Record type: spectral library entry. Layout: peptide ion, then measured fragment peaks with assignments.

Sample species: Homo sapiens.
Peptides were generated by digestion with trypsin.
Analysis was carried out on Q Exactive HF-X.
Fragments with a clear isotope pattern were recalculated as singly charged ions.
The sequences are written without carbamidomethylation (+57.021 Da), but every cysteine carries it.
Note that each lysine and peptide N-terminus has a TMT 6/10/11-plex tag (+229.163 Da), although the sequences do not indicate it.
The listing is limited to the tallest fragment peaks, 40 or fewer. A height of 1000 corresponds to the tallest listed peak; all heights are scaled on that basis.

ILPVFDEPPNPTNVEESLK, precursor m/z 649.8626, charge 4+
102.055=188 (Imm-E), 110.071=725, 116.071=182, 120.081=374 (Imm-F), 136.076=221
159.092=97, 175.119=139, 230.170=1000 (intact tag), 245.077=67, 248.181=232
263.103=77, 309.155=87 (int(PPN)), 330.270=64, 343.254=186 (b1), 376.276=750 (y1)
386.260=88, 416.249=98, 456.338=332 (b2), 489.360=174 (y2), 505.319=182
576.393=155 (y3), 606.366=177, 627.388=95, 652.460=253 (b4), 688.397=136
705.434=115 (y4), 789.451=213, 801.485=65, 914.558=109 (b6), 1043.600=103 (b7)
1075.675=67, 1102.652=263, 1194.746=70, 1222.741=118, 1231.693=182
1428.823=79, 2082.248=68, 2311.226=98, 2597.064=90, 2896.604=110
Confidence: secure, 99%

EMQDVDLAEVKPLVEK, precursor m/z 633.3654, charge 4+
101.071=78 (Imm-Q), 110.071=79, 120.081=103, 159.092=50, 183.113=63
184.097=115, 229.118=57, 230.170=273 (intact tag), 340.151=54, 376.276=150 (y1)
386.260=49, 489.360=67, 490.253=53 (b2), 505.319=70 (y2), 604.387=54 (y3)
618.312=58 (b3), 700.415=99, 733.339=243 (b4), 797.471=158, 814.523=151 (y5)
944.601=51, 947.435=253 (b6), 1000.620=100, 1081.594=72, 1085.709=60
1113.701=174, 1171.785=59 (y6), 1194.677=91, 1242.746=111, 1271.855=52
1307.762=57, 1340.767=86, 1357.773=1000, 1400.897=70, 1401.821=66
1421.804=79, 1429.813=517, 1470.931=105 (y9), 1541.895=95, 1670.957=49
Confidence: secure, 99%

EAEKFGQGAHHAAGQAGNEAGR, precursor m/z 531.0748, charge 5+
101.071=88 (Imm-Q), 110.071=516 (Imm-H), 120.081=76 (Imm-F), 158.092=96 (y1-NH3), 175.119=175 (y1)
213.758=85, 230.170=196 (intact tag), 232.141=176 (y2), 303.178=310 (y3), 418.232=179
432.220=171 (y4), 503.322=136, 546.263=189 (y5), 586.258=120 (y6-NH3), 603.285=189 (y6)
674.323=80 (y7), 916.549=247 (b4), 997.563=65, 1018.667=111, 1044.647=130
1061.098=77, 1063.623=70 (b5), 1120.642=102 (b6), 1305.723=120 (b8), 1309.811=66
1348.765=126 (a9), 1376.760=445 (b9), 1434.719=96, 1485.824=268 (a10), 1513.819=1000 (b10)
1529.868=91, 1592.848=401, 1622.882=314 (a11), 1650.878=514 (b11), 1721.915=501 (b12)
1792.952=311 (b13), 1849.974=417 (b14), 1867.000=354, 1950.039=90 (a15), 1978.032=248 (b15)
Confidence: secure, 99%